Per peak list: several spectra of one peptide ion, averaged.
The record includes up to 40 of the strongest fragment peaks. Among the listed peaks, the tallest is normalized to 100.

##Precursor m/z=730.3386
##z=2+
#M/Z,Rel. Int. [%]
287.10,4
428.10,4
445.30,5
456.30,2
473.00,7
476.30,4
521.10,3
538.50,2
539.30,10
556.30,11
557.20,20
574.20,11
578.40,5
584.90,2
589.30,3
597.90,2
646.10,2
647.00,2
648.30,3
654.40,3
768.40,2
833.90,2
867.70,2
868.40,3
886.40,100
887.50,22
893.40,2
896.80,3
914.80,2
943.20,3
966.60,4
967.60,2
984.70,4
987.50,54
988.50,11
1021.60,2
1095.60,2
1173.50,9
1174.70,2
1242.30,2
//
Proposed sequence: DGNWTPEALEEAK (confidence 0.99)
Theoretical neutral mass: 1458.6627 Da | Matched intensity: 77% | From protein: RNA-binding protein rnp24 (rnp24, Q09100) | Residues: 62-74 | Residues whose order the peaks leave open: D1-N3, P6-A8, E10-K13
Interpreted peaks:
mz,ion
476.30,y4
589.30,y5
886.40,y8
987.50,y9
1173.50,y10
287.10,b3
574.20,b5
868.40,y8-H2O
556.30,b5-H2O
557.20,b5-NH3
1095.60,b10-H2O
445.30,a4
887.50,y8 iso1
988.50,y9 iso1
1174.70,y10 iso1

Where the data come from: Organism: Schizosaccharomyces pombe. Spectra were acquired by CID fragmentation. Fragment m/z values are accurate only to about 0.5.